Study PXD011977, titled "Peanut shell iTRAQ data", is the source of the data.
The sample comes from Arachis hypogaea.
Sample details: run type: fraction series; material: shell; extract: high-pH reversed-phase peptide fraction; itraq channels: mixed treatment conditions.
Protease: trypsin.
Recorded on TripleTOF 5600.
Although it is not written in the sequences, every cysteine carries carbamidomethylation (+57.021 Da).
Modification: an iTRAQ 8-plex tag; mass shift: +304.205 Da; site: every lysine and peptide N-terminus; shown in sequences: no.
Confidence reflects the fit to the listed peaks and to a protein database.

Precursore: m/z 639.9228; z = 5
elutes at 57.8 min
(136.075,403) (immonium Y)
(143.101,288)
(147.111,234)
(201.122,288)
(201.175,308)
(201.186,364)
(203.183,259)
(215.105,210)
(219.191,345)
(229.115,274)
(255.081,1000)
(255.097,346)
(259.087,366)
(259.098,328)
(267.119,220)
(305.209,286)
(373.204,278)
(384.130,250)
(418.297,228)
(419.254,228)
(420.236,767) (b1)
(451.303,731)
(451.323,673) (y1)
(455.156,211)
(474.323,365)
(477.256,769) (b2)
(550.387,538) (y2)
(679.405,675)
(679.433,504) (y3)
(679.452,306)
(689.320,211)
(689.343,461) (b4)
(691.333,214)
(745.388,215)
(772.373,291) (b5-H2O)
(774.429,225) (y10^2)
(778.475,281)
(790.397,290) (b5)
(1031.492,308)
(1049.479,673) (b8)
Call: N(deam)GPDTSGDVDANLSLMYTNFVEVK 0.90
PTMs: deamidation on N1
Chemical formula: C125[13C]14H219N33[15N]2O48S
Theoretical neutral mass: 3194.5903 Da
Mass error: -4.0 ppm
Matched intensity: 37%
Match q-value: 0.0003